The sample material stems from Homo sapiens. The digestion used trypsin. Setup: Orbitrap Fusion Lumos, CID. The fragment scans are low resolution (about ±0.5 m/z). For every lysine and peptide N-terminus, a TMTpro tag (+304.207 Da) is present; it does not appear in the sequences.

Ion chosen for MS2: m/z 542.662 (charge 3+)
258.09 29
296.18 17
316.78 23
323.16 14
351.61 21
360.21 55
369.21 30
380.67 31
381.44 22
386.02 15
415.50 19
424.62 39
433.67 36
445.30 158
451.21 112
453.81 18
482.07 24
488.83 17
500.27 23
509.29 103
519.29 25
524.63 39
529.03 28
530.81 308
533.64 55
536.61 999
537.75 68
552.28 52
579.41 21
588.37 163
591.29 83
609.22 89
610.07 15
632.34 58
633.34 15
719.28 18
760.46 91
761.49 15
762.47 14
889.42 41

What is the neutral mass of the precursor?
1624.964 Da, from (m/z − 1.00728) × 3.

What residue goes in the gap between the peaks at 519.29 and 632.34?
Here the gap is 113.05, a match for leucine or isoleucine (L/I) with its residue mass of 113.08.

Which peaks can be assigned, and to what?
360.21 is y4-H2O^2 | 369.21 is y4^2 | 380.67 is b4^2 | 424.62 is y5-H2O^2 | 433.67 is y5^2 | 445.30 is b5^2 | 451.21 is y1 | 500.27 is b6-H2O^2 | 509.29 is b6^2 | 519.29 is b2 | 536.61 is parent-H2O^3 | 552.28 is y2 | 579.41 is b8-H2O^2 | 588.37 is b8^2 | 591.29 is y3-H2O | 609.22 is y3 | 610.07 is y3 iso1 | 632.34 is b3 | 633.34 is b3 iso1 | 760.46 is b4 | 761.49 is b4 iso1 | 889.42 is b5

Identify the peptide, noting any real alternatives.
TLLQEQGTK [99%]

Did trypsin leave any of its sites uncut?
Count: 0.